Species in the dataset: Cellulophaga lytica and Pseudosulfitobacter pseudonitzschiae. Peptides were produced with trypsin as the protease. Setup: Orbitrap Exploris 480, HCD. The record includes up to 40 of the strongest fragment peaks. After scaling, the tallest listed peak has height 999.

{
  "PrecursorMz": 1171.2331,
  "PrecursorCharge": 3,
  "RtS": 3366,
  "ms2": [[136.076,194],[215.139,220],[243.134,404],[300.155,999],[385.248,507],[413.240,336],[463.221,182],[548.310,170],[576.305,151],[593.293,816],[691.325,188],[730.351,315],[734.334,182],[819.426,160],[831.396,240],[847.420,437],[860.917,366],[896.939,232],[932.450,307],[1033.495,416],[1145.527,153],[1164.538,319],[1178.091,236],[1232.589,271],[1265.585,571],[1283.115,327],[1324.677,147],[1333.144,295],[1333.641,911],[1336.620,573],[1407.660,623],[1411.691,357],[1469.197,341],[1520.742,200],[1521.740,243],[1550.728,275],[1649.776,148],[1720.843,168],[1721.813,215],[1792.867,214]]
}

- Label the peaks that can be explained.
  {"y5": 593.293, "y6 +H": 730.351, "y7 +T": 831.396, "y8 +T": 932.450, "y9 +T": 1033.495, "y10 +M": 1164.538, "y12 +AT": 1336.620, "y13 +A": 1407.660, "y14 +I": 1520.742, "y15 +E": 1649.776, "y16^2 +A": 860.917, "y25^2": 1333.144, "b2 +IE": 243.134, "b3 +G": 300.155, "b4 +L": 413.240, "b5 +Y": 576.305, "b6 +D": 691.325, "b8 +GV": 847.420, "b12": 1265.585, "b16": 1720.843, "a2": 215.139, "a4": 385.248, "a5": 548.310, "a8": 819.426, "internal-EGLY": 463.221, "imm. Y": 136.076, "y25^2 isotope": 1333.641, "y14 isotope": 1521.740}

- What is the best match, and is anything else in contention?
  IEGLYDGVTTSELDNLAAEIAATMTTTHPDYAK (very high, 99%)

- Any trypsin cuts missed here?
  Zero.